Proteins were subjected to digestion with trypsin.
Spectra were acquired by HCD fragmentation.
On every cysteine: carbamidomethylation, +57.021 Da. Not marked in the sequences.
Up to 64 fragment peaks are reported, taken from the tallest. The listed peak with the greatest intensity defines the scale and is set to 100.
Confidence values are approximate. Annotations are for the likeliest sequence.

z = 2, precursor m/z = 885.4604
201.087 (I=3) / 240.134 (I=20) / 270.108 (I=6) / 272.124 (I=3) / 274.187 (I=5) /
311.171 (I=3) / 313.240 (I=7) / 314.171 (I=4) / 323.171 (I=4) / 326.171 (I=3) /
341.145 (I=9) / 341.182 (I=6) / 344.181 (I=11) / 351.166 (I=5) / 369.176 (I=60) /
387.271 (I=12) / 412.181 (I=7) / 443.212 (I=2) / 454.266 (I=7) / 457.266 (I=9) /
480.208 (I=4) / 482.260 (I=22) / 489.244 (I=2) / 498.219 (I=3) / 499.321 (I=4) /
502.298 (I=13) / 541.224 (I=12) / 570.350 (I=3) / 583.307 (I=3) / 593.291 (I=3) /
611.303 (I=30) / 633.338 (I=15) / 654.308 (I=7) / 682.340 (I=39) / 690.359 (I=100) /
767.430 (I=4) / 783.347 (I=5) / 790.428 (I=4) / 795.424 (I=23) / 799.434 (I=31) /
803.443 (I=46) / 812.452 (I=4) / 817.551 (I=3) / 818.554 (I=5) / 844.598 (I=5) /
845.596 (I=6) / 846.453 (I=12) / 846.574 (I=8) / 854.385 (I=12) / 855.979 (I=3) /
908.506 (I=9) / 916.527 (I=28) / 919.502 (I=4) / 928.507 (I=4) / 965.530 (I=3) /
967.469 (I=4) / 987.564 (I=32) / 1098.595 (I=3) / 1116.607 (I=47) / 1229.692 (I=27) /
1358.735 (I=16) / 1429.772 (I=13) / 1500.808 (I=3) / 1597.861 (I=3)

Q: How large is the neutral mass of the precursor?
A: 1768.906 Da; that is (m/z − 1.00728) times 2.

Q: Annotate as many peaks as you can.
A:
ion	m/z
y2 +VR	274.187
y3 +L	387.271
y4 +D	502.298
y5 +M	633.338
y6 +G	690.359
y7 +L	803.443
y8 +L	916.527
y9 +A	987.564
y10 +E	1116.607
y11 +I	1229.692
y12 +E	1358.735
y13 +A	1429.772
y14 +A	1500.808
y15 +P	1597.861
y15++	799.434
b2 +[Carbamyl]-EP	270.108
b3 +A	341.145
b4 +A	412.181
b5 +E	541.224
b6 +I	654.308
b7 +E	783.347
b8 +A	854.385
b9 +L	967.469
y10-H2O	1098.595
y15-H2O++	790.428
int. AE	201.087
int. PAA	240.134
int. AAE	272.124
int. AEI	314.171
int. PAAE	369.176
int. AEIE	443.212
int. PAAEI	482.260
int. PAAEIE	611.303

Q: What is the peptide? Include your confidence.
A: [Carbamyl]-EPAAEIEALLGMDLVR
P(correct): 99%

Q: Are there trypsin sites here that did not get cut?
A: None present.

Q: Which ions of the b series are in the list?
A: b2, b3, b4, b5, b6, b7, b8 and b9.

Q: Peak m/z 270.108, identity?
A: m/z 270.108 is identified as b2, representing the first 2 residues (EP), charge 1+.

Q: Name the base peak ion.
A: mz=690.359; ion=y6; description=the last 6 residues (GMDLVR), charge 1+